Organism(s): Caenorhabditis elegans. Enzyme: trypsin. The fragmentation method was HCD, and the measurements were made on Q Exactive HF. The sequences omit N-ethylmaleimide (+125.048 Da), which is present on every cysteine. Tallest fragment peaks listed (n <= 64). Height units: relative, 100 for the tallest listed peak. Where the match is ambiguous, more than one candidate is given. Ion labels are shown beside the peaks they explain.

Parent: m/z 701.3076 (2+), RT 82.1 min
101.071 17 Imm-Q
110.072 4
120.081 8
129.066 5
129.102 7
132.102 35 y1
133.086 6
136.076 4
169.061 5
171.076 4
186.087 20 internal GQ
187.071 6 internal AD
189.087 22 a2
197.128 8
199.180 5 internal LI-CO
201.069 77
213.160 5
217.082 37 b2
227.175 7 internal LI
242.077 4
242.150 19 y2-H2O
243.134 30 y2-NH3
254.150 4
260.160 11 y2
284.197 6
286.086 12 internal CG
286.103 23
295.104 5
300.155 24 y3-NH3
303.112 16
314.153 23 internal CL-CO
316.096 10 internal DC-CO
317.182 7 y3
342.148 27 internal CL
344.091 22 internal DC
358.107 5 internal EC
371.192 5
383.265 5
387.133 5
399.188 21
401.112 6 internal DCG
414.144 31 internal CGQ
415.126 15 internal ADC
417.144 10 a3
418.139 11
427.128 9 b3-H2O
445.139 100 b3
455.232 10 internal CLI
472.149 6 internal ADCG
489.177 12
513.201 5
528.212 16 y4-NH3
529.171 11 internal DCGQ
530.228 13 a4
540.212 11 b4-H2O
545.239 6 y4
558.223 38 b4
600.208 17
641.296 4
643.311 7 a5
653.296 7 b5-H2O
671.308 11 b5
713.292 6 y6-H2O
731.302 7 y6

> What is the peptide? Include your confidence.
SECLIADCGQL (confidence 99%)